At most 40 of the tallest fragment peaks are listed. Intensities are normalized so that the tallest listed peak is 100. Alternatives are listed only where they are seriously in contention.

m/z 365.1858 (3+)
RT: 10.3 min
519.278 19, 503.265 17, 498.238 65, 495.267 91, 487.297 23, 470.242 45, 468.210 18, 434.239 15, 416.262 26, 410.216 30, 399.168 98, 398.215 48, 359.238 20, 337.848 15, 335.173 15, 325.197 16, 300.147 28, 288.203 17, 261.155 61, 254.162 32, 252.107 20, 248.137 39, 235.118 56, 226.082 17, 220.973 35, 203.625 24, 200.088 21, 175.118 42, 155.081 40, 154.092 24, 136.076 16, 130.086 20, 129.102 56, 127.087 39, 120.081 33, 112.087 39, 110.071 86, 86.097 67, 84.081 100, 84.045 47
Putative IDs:
#1 PGPM(ox)VTPHNK: 99%
Modifications: oxidation on M4; Chemical formula: C47H76N14O14S; Precursor mass error: -2.8 ppm; Matched intensity: 59%; Protein match: Protein SPT2 homolog (SPTY2D1, Q68D10); Residues: 353-362; Protein's organism: Homo sapiens; Measured neutral mass: 1092.536 Da; Residues whose order the peaks leave open: P1-G2, P3-M4, N9-K10
Peak assignments: 84.08 imm(K-NH3), 110.07 imm(H), 127.09 a2, 129.10 y1-H2O, 130.09 y1-NH3, 155.08 b2, 235.12 PH internal, 248.14 y4²⁺, 252.11 HN internal, 261.16 y2, 335.17 b4-CH4SO, 398.22 y3, 399.17 b4, 434.24 b5-CH4SO, 470.24 y8²⁺, 495.27 y4, 498.24 b5

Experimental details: Sample species: Homo sapiens. Enzyme used for proteolysis: trypsin. The fragments were produced by HCD.